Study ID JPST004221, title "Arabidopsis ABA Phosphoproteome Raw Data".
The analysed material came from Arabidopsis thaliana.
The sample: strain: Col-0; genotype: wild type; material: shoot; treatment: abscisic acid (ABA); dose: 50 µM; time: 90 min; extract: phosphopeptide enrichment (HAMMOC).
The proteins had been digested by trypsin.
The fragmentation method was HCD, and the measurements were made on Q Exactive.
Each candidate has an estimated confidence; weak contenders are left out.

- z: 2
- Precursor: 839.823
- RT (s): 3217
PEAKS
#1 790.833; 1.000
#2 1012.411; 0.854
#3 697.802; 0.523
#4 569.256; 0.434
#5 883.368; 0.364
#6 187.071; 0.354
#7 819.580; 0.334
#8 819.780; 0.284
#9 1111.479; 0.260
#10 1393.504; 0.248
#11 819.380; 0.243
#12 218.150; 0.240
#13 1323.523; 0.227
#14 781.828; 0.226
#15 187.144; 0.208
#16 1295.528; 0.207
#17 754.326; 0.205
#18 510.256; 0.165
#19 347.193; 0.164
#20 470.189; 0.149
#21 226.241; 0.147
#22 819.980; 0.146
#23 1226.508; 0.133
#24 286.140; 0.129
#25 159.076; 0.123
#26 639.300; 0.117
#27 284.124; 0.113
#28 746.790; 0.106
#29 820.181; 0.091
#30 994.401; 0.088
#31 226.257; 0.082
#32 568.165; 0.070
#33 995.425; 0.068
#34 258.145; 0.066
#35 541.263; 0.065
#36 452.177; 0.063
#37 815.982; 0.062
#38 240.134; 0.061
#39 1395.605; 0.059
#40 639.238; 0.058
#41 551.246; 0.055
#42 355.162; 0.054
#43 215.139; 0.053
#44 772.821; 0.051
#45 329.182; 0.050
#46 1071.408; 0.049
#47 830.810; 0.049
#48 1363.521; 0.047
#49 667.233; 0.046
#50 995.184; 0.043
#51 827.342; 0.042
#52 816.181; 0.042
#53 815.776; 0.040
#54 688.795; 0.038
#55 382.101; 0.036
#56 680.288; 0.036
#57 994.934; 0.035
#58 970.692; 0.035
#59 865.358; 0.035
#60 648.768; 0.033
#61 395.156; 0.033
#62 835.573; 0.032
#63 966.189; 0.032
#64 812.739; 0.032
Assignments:
218.150 → y(2)
347.193 → y(3)
510.256 → y(4)
639.300 → y(5)
754.326 → y(6)
883.368 → y(7)
1012.411 → y(8)
1111.479 → y(9)
1226.508 → y(10)
1393.504 → y(11)
746.790 → y(12)^2
187.071 → b(2)
286.140 → b(3)
568.165 → b(5)
667.233 → b(6)
329.182 → y(3)-H2O
865.358 → y(7)-H2O
994.401 → y(8)-H2O
1295.528 → y(11)-H3PO4
697.802 → y(12)-H3PO4^2
355.162 → b(4)-H3PO4
470.189 → b(5)-H3PO4
569.256 → b(6)-H3PO4
827.342 → b(8)-H3PO4
1071.408 → b(10)-H3PO4
1363.521 → b(12)-H3PO4
159.076 → a(2)
258.145 → a(3)
639.238 → a(6)
790.833 → prec-H3PO4^2
830.810 → prec-H2O^2
382.101 → int. VS[Phospho]D
Rank 1: GEVS[Phospho]DVEEDEYEAK
Confidence in the match: 99%
PTMs: phosphorylation on S4
Calculated monoisotopic mass: 1677.6295 Da
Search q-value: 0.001
Neutral mass: 1677.631 Da
Order not fixed by the main ion series: G1-E2, A13-K14